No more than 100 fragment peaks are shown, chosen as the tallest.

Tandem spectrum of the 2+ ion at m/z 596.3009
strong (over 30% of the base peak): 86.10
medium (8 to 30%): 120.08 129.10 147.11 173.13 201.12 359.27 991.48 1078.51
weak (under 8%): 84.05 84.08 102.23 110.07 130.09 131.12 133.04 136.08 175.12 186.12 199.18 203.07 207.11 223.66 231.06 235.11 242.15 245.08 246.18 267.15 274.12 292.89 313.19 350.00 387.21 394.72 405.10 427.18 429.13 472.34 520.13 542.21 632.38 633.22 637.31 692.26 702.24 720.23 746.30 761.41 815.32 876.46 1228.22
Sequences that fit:
- ISDDEC[+57.0215]ILVK: confident, 99%
Modified residues: carbamidomethylation on C6
Calculated monoisotopic mass: 1190.5853 Da
Error: +1.6 ppm
Share of listed intensity explained: 79%
Bonds covered: 9 of 9
Source protein: T-complex protein 1 subunit alpha (BJF96_g3606, A0A2J8D5K4)
Residues: 364-373
Organism: Verticillium dahliae
Observed mass: 1190.587 Da
Order not shown by the fragments: none
What each peak is: 84.05: imm E-H2O; 84.08: imm K-NH3; 86.10: imm L/I; 129.10: y1-H2O+; 130.09: y1-NH3+; 133.04: imm C(cam); 147.11: y1+; 173.13: a2+; 201.12: b2+; 203.07: SD internal; 231.06: DD internal; 245.08: DE internal; 246.18: y2+; 274.12: C[+57.0215]I internal; 359.27: y3+; 387.21: C[+57.0215]IL internal; 472.34: y4+; 520.13: DDEC[+57.0215] internal; 542.21: b5-H2O+; 632.38: y5+; 702.24: b6-H2O+; 761.41: y6+; 815.32: b7-H2O+; 876.46: y7+; 991.48: y8+; 1078.51: y9+

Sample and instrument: Sample species: Verticillium dahliae JR2. Sample conditions: strain: JR2; material: mycelium; medium: potato dextrose medium; time: 5 days growth; extract: GFP-Trap pull-down eluate. Peptides were generated by digestion with trypsin. The experiment used Q Exactive HF as its mass spectrometer. Fragment peaks have been charge-reduced to 1+ wherever their charge could be determined.